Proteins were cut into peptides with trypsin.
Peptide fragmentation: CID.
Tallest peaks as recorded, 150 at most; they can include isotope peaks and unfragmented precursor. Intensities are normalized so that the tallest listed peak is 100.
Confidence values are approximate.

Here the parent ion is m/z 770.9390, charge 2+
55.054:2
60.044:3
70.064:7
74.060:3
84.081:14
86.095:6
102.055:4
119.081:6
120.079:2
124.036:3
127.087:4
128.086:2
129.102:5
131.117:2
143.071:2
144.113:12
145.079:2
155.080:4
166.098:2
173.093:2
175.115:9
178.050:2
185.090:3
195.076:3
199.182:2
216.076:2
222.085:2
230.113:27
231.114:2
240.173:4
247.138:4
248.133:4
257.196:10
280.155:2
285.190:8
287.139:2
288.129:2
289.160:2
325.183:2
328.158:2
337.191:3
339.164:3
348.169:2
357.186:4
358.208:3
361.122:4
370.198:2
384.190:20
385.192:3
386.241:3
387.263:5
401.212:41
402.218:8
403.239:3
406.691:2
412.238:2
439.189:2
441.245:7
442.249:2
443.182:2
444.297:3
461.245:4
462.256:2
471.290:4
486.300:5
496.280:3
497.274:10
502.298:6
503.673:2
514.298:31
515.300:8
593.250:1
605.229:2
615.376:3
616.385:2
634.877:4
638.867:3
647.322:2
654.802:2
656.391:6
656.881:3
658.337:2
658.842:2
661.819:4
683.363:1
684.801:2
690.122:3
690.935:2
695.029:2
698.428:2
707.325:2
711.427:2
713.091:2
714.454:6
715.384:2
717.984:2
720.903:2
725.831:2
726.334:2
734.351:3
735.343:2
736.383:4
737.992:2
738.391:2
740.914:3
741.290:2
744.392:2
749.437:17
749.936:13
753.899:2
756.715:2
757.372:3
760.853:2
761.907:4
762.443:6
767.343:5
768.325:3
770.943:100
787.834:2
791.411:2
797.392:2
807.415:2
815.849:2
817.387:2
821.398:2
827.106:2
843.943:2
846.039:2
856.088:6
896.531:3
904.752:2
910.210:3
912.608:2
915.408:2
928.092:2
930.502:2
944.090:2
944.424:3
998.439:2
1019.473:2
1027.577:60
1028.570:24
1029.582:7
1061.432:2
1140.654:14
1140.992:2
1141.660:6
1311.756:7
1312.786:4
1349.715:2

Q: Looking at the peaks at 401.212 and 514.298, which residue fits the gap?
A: A residue mass of 113.084, that of leucine or isoleucine (L/I), matches the observed gap of 113.086.

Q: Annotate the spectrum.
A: 175.12 y1, 502.30 y4, 615.38 y5, 714.45 y6, 1027.58 y9, 1140.65 y10, 1311.76 y11, 656.39 y11^2, 230.11 b2, 401.21 b3, 514.30 b4, 384.19 b3-NH3, 496.28 b4-H2O, 497.27 b4-NH3, 1349.72 b12-NH3, 74.06 a1, 486.30 a4, 185.09 PS internal, 257.20 K(carb)L-CO internal, 285.19 K(carb)L internal, 60.04 Imm-S, 70.06 Imm-P, 86.10 Imm-L/I, 102.06 Imm-E, 231.11 b2 13C, 385.19 b3-NH3 13C, 402.22 b3 13C, 515.30 b4 13C, 1141.66 y10 13C

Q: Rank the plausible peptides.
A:
1) TQK(carb)LPSEVLDLVR, highly likely, 90%

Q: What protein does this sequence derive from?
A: ABC-type iron(III) transport system,substrate-binding protein (sfuA, I3R5I9), residues 151 to 163.

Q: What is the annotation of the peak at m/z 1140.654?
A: The peak at m/z 1140.654 comes from y10, that is, the last 10 residues (LPSEVLDLVR), charge 1+.

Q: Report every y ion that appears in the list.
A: y1, y4, y5, y6, y9, y10 and y11.